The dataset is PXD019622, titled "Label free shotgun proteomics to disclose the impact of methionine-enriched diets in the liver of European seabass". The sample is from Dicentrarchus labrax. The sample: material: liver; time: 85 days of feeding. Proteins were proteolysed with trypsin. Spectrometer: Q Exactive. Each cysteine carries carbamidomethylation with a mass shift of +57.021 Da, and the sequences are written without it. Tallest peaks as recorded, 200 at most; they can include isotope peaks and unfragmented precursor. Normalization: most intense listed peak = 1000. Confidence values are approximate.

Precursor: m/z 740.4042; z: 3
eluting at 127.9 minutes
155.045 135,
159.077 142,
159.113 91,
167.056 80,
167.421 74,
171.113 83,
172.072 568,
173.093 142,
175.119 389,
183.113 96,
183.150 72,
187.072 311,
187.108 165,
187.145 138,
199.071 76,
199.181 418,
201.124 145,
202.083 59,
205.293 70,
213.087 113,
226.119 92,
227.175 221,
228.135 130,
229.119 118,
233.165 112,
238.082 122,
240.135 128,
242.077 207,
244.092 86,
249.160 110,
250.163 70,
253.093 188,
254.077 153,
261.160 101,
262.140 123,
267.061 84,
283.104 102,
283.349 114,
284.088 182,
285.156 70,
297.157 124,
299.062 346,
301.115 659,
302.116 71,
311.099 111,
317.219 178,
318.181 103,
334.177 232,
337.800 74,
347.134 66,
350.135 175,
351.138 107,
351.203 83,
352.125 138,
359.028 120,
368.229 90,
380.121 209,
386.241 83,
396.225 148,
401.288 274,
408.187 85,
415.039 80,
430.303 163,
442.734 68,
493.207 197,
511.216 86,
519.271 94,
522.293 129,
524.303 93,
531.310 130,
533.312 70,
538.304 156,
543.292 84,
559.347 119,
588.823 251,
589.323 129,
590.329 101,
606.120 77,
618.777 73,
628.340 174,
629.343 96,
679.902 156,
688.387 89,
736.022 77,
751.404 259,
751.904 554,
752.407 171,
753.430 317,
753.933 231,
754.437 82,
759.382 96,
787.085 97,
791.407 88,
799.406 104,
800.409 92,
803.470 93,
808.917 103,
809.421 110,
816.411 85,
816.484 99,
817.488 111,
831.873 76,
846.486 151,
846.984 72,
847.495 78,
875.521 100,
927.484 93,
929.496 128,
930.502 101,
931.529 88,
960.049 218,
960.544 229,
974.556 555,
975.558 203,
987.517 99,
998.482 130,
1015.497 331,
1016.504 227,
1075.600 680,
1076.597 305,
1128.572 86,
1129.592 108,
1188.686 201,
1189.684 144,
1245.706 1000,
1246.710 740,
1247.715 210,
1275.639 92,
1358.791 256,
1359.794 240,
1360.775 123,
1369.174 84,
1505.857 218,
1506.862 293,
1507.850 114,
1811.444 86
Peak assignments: b2-NH3 at 155.045, y3²⁺ at 159.113, b2 at 172.072, internal-GGL at 228.135, internal-GEG at 244.092, b3-H2O at 283.104, b3-NH3 at 284.088, b3 at 301.115, b3 iso1 at 302.116, y3 at 317.219, internal-FLG at 318.181, internal-SVF at 334.177, y4 at 430.303, b6-NH3 at 511.216, y10²⁺ at 538.304, y5 at 559.347, y13²⁺ at 679.902, y6 at 688.387, y14²⁺ at 753.430, y14²⁺ iso1 at 753.933, y14²⁺ iso2 at 754.437, y7 at 816.484, y16²⁺ at 846.486, y16²⁺ iso1 at 846.984, y18²⁺ at 931.529, y19²⁺ at 960.049, y19²⁺ iso1 at 960.544, y9 at 974.556, y9 iso1 at 975.558, y10 at 1075.600, y10 iso1 at 1076.597, y11 at 1188.686, y11 iso1 at 1189.684, y12 at 1245.706, y12 iso1 at 1246.710, y12 iso2 at 1247.715, y13 at 1358.791, y13 iso1 at 1359.794, y14 at 1505.857, y14 iso1 at 1506.862
Putative IDs:
#1 NGEGGLSVFLGLTGTKEELGLK (99%)
Modifications: none | Monoisotopic mass: 2218.1845 Da | Error: +2.8 ppm | Explained intensity: 44% | Protein: All-trans-retinol 13,14-reductase (retsat.2, A0A8C4HDT6) | Observed mass: 2218.191 Da | Stretches of unproven order: N1-G2, G5-L6, S7-V8, G14-T15, G20-K22